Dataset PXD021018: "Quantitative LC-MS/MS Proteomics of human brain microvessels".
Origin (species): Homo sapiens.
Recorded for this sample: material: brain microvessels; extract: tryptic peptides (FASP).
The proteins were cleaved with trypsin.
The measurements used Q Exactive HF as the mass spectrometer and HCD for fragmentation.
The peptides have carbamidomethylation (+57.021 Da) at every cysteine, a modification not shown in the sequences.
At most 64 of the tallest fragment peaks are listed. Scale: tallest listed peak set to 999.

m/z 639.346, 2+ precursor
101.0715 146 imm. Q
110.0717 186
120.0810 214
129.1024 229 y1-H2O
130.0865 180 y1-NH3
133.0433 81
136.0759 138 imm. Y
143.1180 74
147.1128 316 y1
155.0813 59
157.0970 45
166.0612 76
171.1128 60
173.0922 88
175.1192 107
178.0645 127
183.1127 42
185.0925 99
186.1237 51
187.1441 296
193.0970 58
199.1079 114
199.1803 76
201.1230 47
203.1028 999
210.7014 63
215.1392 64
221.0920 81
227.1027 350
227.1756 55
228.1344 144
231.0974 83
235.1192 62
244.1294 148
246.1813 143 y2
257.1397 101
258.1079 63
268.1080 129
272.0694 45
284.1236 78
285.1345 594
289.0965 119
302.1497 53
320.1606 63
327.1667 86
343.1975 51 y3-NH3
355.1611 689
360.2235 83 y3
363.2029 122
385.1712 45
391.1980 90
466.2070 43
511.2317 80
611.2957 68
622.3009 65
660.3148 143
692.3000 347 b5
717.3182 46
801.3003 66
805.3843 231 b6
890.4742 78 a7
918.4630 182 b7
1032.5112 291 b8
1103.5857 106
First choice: REYQDLLNVK (high)
Elemental formula: C56H92N16O18 | Calculated mass: 1276.6776 Da | Matched intensity: 26% | Cleavages seen: 5 of 9 | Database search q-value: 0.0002 | Neutral mass: 1276.677 Da | Residues the ladder does not order: R1-D5